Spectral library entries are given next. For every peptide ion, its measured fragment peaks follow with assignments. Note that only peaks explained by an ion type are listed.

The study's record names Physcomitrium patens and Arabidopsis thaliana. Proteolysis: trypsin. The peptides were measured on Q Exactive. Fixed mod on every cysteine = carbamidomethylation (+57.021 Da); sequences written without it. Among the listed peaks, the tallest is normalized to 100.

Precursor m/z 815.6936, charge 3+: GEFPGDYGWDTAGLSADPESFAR
120.081   85 = imm F,
136.075   6 = imm Y,
159.076   8 = a2,
159.091   6 = imm W,
175.119   9 = y1,
187.071   19 = b2,
191.118   3 = internal-FA-CO,
219.113   5 = internal-FA,
227.103   4 = internal-PE,
230.114   4 = internal-TAG,
270.109   14 = internal-PGD,
274.103   7 = internal-SAD,
334.140   9 = b3,
353.680   7 = y6++,
393.223   4 = y3,
417.178   4 = internal-FPGD,
433.169   3 = internal-PGDY,
480.254   13 = y4,
609.295   8 = y5,
676.270   5 = internal-PGDYGW,
706.350   100 = y6,
766.297   6 = b7,
821.377   23 = y7,
892.415   15 = y8,
979.446   31 = y9
Probability: 99%